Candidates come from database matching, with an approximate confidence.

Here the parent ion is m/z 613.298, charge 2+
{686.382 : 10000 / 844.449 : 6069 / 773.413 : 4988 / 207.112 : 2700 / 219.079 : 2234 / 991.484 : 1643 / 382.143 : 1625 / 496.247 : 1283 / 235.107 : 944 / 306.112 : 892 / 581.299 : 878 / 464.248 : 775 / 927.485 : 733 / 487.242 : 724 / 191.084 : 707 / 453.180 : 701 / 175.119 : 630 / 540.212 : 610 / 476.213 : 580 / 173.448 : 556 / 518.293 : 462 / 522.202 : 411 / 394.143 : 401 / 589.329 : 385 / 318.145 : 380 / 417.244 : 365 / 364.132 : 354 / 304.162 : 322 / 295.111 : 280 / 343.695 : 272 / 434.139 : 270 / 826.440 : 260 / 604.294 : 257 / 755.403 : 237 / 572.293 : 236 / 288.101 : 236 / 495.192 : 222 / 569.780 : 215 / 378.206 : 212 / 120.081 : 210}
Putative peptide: SFM[+15.9949]ASPATIER (almost certain)
PTMs: oxidation on M3
Chemical formula: C52H84N14O18S
Monoisotopic mass: 1224.5809 Da
Share of listed intensity explained: 96%
Measured neutral mass: 1224.581 Da
Peak identities: 120.081 [imm. F], 175.119 [y(1)], 191.084 [int(M[+15.9949]A-CO)], 207.112 [a(2)], 219.079 [int(M[+15.9949]A)], 235.107 [b(2)], 288.101 [int(M[+15.9949]AS-H2O)], 295.111 [int(FM[+15.9949])], 304.162 [y(2)], 306.112 [int(M[+15.9949]AS)], 318.145 [b(3)-CH4SO], 343.695 [y(6)++], 364.132 [b(3)-H2O], 378.206 [y(7)-H2O++], 382.143 [b(3)], 417.244 [y(3)], 453.180 [b(4)], 464.248 [y(9)-CH4SO++], 476.213 [b(5)-CH4SO], 487.242 [y(9)-H2O++], 496.247 [y(9)++], 518.293 [y(4)], 522.202 [b(5)-H2O], 540.212 [b(5)], 569.780 [y(10)++], 581.299 [precursor-CH4SO++], 589.329 [y(5)], 604.294 [precursor-H2O++], 686.382 [y(6)], 755.403 [y(7)-H2O], 773.413 [y(7)], 826.440 [y(8)-H2O], 844.449 [y(8)], 927.485 [y(9)-CH4SO], 991.484 [y(9)]

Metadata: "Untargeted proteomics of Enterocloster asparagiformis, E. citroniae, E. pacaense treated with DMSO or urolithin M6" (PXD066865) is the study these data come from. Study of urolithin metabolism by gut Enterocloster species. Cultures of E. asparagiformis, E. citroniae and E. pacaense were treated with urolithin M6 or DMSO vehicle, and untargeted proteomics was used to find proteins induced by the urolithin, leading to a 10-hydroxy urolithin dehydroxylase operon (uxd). Conditions of this sample: material: cell lysate; treatment: vehicle (DMSO); time: 4 h. The protease here was trypsin. Spectrometer: Orbitrap Fusion.